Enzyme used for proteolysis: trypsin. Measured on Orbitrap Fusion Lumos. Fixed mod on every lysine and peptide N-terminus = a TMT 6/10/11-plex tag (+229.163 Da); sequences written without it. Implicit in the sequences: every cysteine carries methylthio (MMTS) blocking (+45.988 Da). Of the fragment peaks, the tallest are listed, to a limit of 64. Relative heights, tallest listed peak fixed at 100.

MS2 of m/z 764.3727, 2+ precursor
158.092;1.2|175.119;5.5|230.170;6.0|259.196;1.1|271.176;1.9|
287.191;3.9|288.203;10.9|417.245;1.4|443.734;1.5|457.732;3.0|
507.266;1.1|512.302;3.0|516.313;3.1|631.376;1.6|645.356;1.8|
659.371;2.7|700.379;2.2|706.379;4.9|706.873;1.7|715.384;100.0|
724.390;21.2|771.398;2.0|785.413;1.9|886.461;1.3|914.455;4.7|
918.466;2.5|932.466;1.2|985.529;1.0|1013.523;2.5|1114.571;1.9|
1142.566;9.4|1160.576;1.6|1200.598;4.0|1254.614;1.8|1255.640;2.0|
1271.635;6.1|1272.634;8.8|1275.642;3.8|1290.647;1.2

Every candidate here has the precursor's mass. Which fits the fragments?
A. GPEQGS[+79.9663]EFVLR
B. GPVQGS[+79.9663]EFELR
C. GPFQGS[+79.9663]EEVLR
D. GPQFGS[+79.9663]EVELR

It is D, GPQFGS[+79.9663]EVELR. The matched b and y ions number 3 for A, 4 for B, 6 for C and 8 for D.

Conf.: 0.99
Ions assigned: 175.12 y1, 288.20 y2, 417.25 y3, 516.31 y4, 645.36 y5, 287.19 b1, 512.30 b3, 659.37 b4, 158.09 y1-NH3, 271.18 y2-NH3, 771.40 y7-H3PO4, 918.47 y8-H3PO4, 785.41 b6-H3PO4, 914.46 b7-H3PO4, 1013.52 b8-H3PO4, 1142.57 b9-H3PO4, 1255.64 b10-H3PO4, 259.20 a1, 631.38 a4, 715.38 parent-H3PO4++, 230.17 cleaved tag